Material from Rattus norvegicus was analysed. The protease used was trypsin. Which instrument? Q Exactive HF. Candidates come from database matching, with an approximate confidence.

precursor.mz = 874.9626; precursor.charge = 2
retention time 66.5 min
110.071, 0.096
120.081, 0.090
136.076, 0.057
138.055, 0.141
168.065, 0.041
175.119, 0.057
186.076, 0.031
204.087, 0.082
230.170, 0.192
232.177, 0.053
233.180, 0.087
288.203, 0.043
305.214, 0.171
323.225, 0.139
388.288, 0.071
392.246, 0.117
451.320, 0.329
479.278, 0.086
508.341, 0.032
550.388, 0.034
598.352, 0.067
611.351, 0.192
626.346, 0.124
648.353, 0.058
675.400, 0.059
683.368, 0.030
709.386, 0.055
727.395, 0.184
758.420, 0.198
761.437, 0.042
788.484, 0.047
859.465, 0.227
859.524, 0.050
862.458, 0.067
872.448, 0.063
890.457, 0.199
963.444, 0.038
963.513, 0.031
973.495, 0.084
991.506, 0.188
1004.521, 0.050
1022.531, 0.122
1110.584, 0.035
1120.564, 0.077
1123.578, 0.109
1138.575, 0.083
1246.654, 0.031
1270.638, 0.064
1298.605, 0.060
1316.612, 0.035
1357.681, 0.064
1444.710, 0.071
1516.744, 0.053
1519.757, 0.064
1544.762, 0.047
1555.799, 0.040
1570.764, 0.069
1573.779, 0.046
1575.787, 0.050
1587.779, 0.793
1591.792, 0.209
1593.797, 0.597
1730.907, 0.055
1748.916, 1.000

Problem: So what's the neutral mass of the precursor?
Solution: Subtract 1.00728 from the m/z and multiply the result by 2: 1747.911 Da.

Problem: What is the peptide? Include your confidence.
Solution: [TMTpro]-SSFTYTFC[Carbamidomethyl]K[TMTpro] (almost certain)

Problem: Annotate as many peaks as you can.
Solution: 120.081 [imm. F]; 136.076 [imm. Y]; 305.214 [tag ion]; 392.246 [b1]; 451.320 [y1]; 479.278 [b2]; 598.352 [a3]; 611.351 [y2]; 626.346 [b3]; 709.386 [b4-H2O]; 727.395 [b4]; 758.420 [y3]; 859.465 [y4]; 862.458 [a5]; 872.448 [b5-H2O]; 890.457 [b5]; 963.513 [a6]; 973.495 [b6-H2O]; 991.506 [b6]; 1004.521 [y5-H2O]; 1022.531 [y5]; 1110.584 [a7]; 1120.564 [b7-H2O]; 1123.578 [y6]; 1138.575 [b7]; 1270.638 [y7]; 1298.605 [b8]; 1357.681 [y8]; 1748.916 [parent]